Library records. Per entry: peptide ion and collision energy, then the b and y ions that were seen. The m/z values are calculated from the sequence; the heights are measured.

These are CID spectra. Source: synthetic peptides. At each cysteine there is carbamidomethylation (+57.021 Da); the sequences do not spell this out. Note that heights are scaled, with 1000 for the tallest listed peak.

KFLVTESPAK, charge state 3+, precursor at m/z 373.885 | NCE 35
- 147.113 | 78 y1+
- 158.105 | 32 y3++
- 195.131 | 10 b3++
- 201.621 | 137 y4++
- 218.150 | 25 y2+
- 244.665 | 140 b4++
- 266.142 | 148 y5++
- 276.171 | 69 b2+
- 295.189 | 536 b5++
- 315.203 | 272 y3+
- 316.666 | 837 y6++
- 359.710 | 393 b6++
- 366.200 | 53 y7++
- 389.255 | 392 b3+
- 402.235 | 703 y4+
- 403.226 | 453 b7++
- 422.742 | 55 y8++
- 487.271 | 150 b9++
- 488.323 | 1000 b4+
- 496.277 | 47 y9++
- 531.277 | 636 y5+
- 589.371 | 176 b5+
- 632.325 | 333 y6+
- 718.413 | 92 b6+
- 805.445 | 5 b7+

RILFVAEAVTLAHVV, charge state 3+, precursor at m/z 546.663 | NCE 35
- 192.142 | 1 b3++
- 213.129 | 1 y4++
- 217.155 | 74 y2+
- 270.192 | 3 b2+
- 315.210 | 4 b5++
- 320.195 | 21 y6++
- 350.729 | 15 b6++
- 354.214 | 149 y3+
- 369.729 | 30 y7++
- 383.277 | 20 b3+
- 405.248 | 13 y8++
- 415.250 | 74 b7++
- 425.251 | 517 y4+
- 450.769 | 234 b8++
- 469.769 | 20 y9++
- 500.303 | 449 b9++
- 505.287 | 12 y10++
- 530.345 | 49 b4+
- 538.335 | 171 y5+
- 550.827 | 25 b10++
- 607.369 | 149 b11++
- 628.356 | 4 y12++
- 629.413 | 48 b5+
- 639.382 | 323 y6+
- 642.887 | 284 b12++
- 700.450 | 42 b6+
- 711.417 | 855 b13++
- 738.451 | 96 y7+
- 741.440 | 3 y14++
- 760.951 | 1000 b14++
- 809.488 | 24 y8+
- 829.493 | 67 b7+
- 900.530 | 133 b8+
- 938.531 | 5 y9+
- 999.599 | 11 b9+
- 1009.568 | 1 y10+
- 1100.646 | 5 b10+
- 1213.730 | 1 b11+
- 1284.767 | 1 b12+

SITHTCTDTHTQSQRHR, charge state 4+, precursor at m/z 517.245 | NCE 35
- 175.119 | 48 y1+
- 199.451 | 2 y4+++
- 201.123 | 61 b2+
- 271.148 | 3 y6+++
- 298.672 | 8 y4++
- 302.171 | 20 b3+
- 312.178 | 8 y2+
- 342.188 | 8 y5++
- 350.516 | 75 y8+++
- 350.658 | 75 b6++
- 384.199 | 863 y9+++
- 401.182 | 5 b7++
- 406.218 | 46 y6++
- 422.541 | 22 y10+++
- 439.230 | 48 b4+
- 456.224 | 42 y11+++
- 456.742 | 229 y7++
- 458.695 | 37 b8++
- 461.870 | 9 b12+++
- 509.219 | 341 b9++
- 525.271 | 88 y8++
- 540.278 | 18 b5+
- 543.250 | 177 y13+++
- 575.795 | 95 y9++
- 577.748 | 46 b10++
- 585.601 | 13 b15+++
- 588.936 | 258 y14+++
- 596.338 | 18 y4+
- 622.619 | 1000 y15+++
- 628.272 | 13 b11++
- 631.287 | 149 b16+++
- 633.308 | 65 y10++
- 660.314 | 11 y16+++
- 683.370 | 19 y5+
- 683.832 | 81 y11++
- 692.302 | 21 b12++
- 700.308 | 18 b6+
- 735.818 | 2 b13++
- 763.847 | 67 y12++
- 799.847 | 4 b14++
- 801.356 | 5 b7+
- 811.428 | 5 y6+
- 814.371 | 192 y13++
- 877.897 | 19 b15++
- 916.383 | 177 b8+
- 933.425 | 1 y15++
- 946.427 | 1 b16++
- 1017.431 | 9 b9+

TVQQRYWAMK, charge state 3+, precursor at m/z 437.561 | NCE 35
- 147.113 | 5 y1+
- 175.099 | 5 y3++
- 201.123 | 63 b2+
- 268.138 | 2 y4++
- 278.153 | 3 y2+
- 307.174 | 3 b5++
- 329.182 | 6 b3+
- 349.190 | 8 y3+
- 388.706 | 8 b6++
- 457.241 | 2 b4+
- 481.746 | 5 b7++
- 491.750 | 39 y7++
- 517.264 | 5 b8++
- 535.270 | 11 y4+
- 555.779 | 1000 y8++
- 605.313 | 42 y9++
- 613.342 | 5 b5+
- 698.333 | 4 y5+
- 776.405 | 2 b6+
- 854.434 | 1 y6+
- 982.493 | 1 y7+
- 1033.521 | 1 b8+

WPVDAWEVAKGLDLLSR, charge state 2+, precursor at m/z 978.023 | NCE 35
- 284.139 | 9 b2+
- 375.235 | 41 y3+
- 383.208 | 133 b3+
- 451.277 | 7 y8++
- 488.319 | 619 y4+
- 498.235 | 119 b4+
- 536.330 | 15 y10++
- 569.272 | 119 b5+
- 591.801 | 14 b10++
- 600.851 | 11 y11++
- 603.346 | 125 y5+
- 620.311 | 2 b11++
- 676.854 | 9 b12++
- 693.891 | 42 y12++
- 716.430 | 96 y6+
- 729.409 | 159 y13++
- 734.367 | 18 b13++
- 755.351 | 79 b6+
- 773.452 | 1000 y7+
- 786.923 | 365 y14++
- 836.457 | 148 y15++
- 847.451 | 21 b15++
- 884.983 | 445 y16++
- 890.967 | 23 b16++
- 901.547 | 479 y8+
- 972.584 | 188 y9+
- 983.462 | 49 b8+
- 1054.499 | 114 b9+
- 1071.652 | 506 y10+
- 1182.594 | 274 b10+
- 1200.695 | 483 y11+
- 1239.616 | 39 b11+
- 1352.700 | 72 b12+
- 1386.774 | 389 y12+
- 1457.811 | 310 y13+
- 1467.727 | 291 b13+
- 1572.838 | 203 y14+
- 1580.811 | 27 b14+
- 1671.906 | 84 y15+
- 1693.895 | 41 b15+
- 1768.959 | 9 y16+
- 1780.927 | 20 b16+

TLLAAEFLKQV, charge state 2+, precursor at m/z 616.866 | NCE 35
- 215.139 | 63 b2+
- 246.145 | 174 y2+
- 328.223 | 68 b3+
- 374.240 | 222 y3+
- 382.221 | 3 y6++
- 399.260 | 42 b4+
- 453.258 | 8 y8++
- 470.297 | 49 b5+
- 487.324 | 69 y4+
- 494.297 | 81 b9++
- 509.800 | 34 y9++
- 558.327 | 1000 b10++
- 566.342 | 3 y10++
- 599.340 | 135 b6+
- 634.392 | 66 y5+
- 746.408 | 99 b7+
- 763.435 | 73 y6+
- 834.472 | 78 y7+
- 859.492 | 402 b8+
- 905.509 | 79 y8+
- 987.587 | 479 b9+
- 1018.593 | 81 y9+
- 1115.646 | 261 b10+

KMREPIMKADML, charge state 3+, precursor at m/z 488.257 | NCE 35
- 260.143 | 24 b2+
- 263.142 | 68 y2+
- 273.147 | 68 b4++
- 289.154 | 7 y5++
- 321.673 | 18 b5++
- 354.675 | 21 y6++
- 378.169 | 157 y3+
- 378.215 | 157 b6++
- 411.217 | 17 y7++
- 416.244 | 21 b3+
- 443.736 | 83 b7++
- 449.206 | 26 y4+
- 459.743 | 74 y8++
- 507.783 | 33 b8++
- 543.302 | 76 b9++
- 545.286 | 71 b4+
- 577.301 | 114 y5+
- 600.815 | 240 b10++
- 602.315 | 202 y10++
- 642.339 | 24 b5+
- 666.335 | 1000 b11++
- 667.835 | 714 y11++
- 708.342 | 235 y6+
- 755.423 | 24 b6+
- 821.426 | 13 y7+
- 886.464 | 32 b7+
- 918.479 | 63 y8+
- 1014.559 | 1 b8+
- 1047.521 | 2 y9+
- 1085.596 | 1 b9+
- 1200.623 | 1 b10+
- 1203.622 | 8 y10+

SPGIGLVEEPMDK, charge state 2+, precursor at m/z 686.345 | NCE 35
- 242.114 | 77 b3+
- 262.140 | 18 y2+
- 355.198 | 114 b4+
- 393.180 | 11 y3+
- 412.219 | 49 b5+
- 424.197 | 8 y7++
- 490.233 | 355 y4+
- 509.250 | 16 y9++
- 525.303 | 112 b6+
- 565.792 | 14 y10++
- 594.302 | 47 y11++
- 619.276 | 157 y5+
- 624.372 | 171 b7+
- 642.829 | 173 y12++
- 748.318 | 344 y6+
- 753.414 | 107 b8+
- 847.387 | 463 y7+
- 882.457 | 225 b9+
- 960.471 | 142 y8+
- 979.509 | 8 b10+
- 1017.492 | 1000 y9+
- 1110.550 | 33 b11+
- 1130.576 | 45 y10+
- 1187.598 | 117 y11+
- 1225.577 | 58 b12+
- 1284.650 | 7 y12+

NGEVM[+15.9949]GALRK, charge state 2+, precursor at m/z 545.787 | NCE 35
- 172.072 | 172 b2+
- 301.114 | 829 b3+
- 303.214 | 188 y2+
- 346.200 | 65 y6++
- 395.734 | 313 y7++
- 400.183 | 298 b4+
- 416.298 | 823 y3+
- 460.255 | 167 y8++
- 472.735 | 148 b9++
- 487.335 | 207 y4+
- 488.766 | 786 y9++
- 604.240 | 24 b6+
- 675.277 | 76 b7+
- 691.392 | 1000 y6+
- 788.361 | 74 b8+
- 790.460 | 876 y7+
- 919.503 | 67 y8+
- 944.462 | 267 b9+
- 976.524 | 24 y9+

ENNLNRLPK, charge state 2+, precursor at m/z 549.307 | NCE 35
- 244.093 | 496 b2+
- 244.166 | 496 y2+
- 257.179 | 3 y4++
- 314.200 | 5 y5++
- 357.250 | 81 y3+
- 358.136 | 65 b3+
- 370.742 | 19 y6++
- 371.186 | 15 b6++
- 427.728 | 136 b7++
- 427.764 | 136 y7++
- 471.220 | 25 b4+
- 476.254 | 121 b8++
- 484.785 | 542 y8++
- 513.351 | 102 y4+
- 585.263 | 13 b5+
- 627.394 | 334 y5+
- 740.478 | 136 y6+
- 741.364 | 194 b6+
- 854.448 | 1000 b7+
- 854.521 | 1000 y7+
- 951.501 | 43 b8+
- 968.564 | 8 y8+

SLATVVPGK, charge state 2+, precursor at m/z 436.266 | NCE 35
- 147.113 | 4 y1+
- 201.123 | 375 b2+
- 204.134 | 7 y2+
- 272.160 | 175 b3+
- 301.187 | 408 y3+
- 336.208 | 43 y7++
- 373.208 | 170 b4+
- 392.750 | 7 y8++
- 400.255 | 344 y4+
- 472.277 | 147 b5+
- 499.324 | 250 y5+
- 571.345 | 293 b6+
- 600.372 | 358 y6+
- 668.398 | 11 b7+
- 671.409 | 1000 y7+
- 725.419 | 4 b8+
- 784.493 | 2 y8+

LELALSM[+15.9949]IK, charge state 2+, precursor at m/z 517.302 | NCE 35
- 147.113 | 4 y1+
- 243.134 | 697 b2+
- 260.197 | 35 y2+
- 304.178 | 3 y5++
- 339.696 | 3 y6++
- 356.218 | 272 b3+
- 396.238 | 158 y7++
- 407.232 | 122 y3+
- 427.255 | 253 b4+
- 494.264 | 554 y4+
- 540.339 | 204 b5+
- 607.348 | 533 y5+
- 627.371 | 54 b6+
- 678.385 | 611 y6+
- 774.407 | 52 b7+
- 791.470 | 1000 y7+
- 887.491 | 87 b8+
- 920.512 | 47 y8+

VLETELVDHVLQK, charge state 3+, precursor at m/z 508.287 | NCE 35
- 147.113 | 2 y1+
- 194.631 | 1 y3++
- 213.160 | 408 b2+
- 244.166 | 2 y4++
- 275.171 | 6 y2+
- 342.202 | 54 b3+
- 388.255 | 18 y3+
- 443.250 | 14 b4+
- 476.285 | 35 y8++
- 487.324 | 14 y4+
- 518.769 | 5 b9++
- 540.806 | 43 y9++
- 568.303 | 6 b10++
- 572.293 | 20 b5+
- 624.845 | 33 b11++
- 655.851 | 1000 y11++
- 685.377 | 17 b6+
- 688.875 | 5 b12++
- 712.393 | 675 y12++
- 739.410 | 41 y6+
- 784.445 | 4 b7+
- 838.478 | 21 y7+
- 899.472 | 3 b8+
- 951.562 | 11 y8+
- 1036.531 | 13 b9+
- 1080.605 | 2 y9+
- 1135.599 | 2 b10+
- 1181.652 | 1 y10+
- 1248.683 | 2 b11+